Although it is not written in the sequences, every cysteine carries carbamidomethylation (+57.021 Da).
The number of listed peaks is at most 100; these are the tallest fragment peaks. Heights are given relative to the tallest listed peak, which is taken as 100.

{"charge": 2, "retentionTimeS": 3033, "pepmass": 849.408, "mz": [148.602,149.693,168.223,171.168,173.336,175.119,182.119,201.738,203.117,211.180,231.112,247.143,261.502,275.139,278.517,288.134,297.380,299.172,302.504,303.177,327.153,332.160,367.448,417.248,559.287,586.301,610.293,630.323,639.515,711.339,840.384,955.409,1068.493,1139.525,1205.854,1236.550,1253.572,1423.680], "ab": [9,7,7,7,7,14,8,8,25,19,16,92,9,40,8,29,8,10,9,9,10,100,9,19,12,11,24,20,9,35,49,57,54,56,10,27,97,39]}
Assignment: [+26.0157]-TFGINALDETSGYQR, weak, 60%; else anything else, weak, 40%
Peak assignments:
- b3, 332.160
- y11, 1253.572
- a2, 247.143
- y8, 955.409
- y10, 1139.525
- y9, 1068.493
- y7, 840.384
- b2, 275.139
- y13, 1423.680
- y6, 711.339
- y11-17, 1236.550
- y5, 610.293
- b6, 630.323
- y1, 175.119
- b5, 559.287
- int(INA), 299.172
- y2, 303.177

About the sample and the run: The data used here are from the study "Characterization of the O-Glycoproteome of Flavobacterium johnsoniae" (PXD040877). Species sampled: Flavobacterium johnsoniae UW101. Sample details: strain: UW101; extract: SDS-PAGE gel bands, trypsin digest. Protein digestion was performed with trypsin. Spectrometer: Orbitrap Fusion Lumos.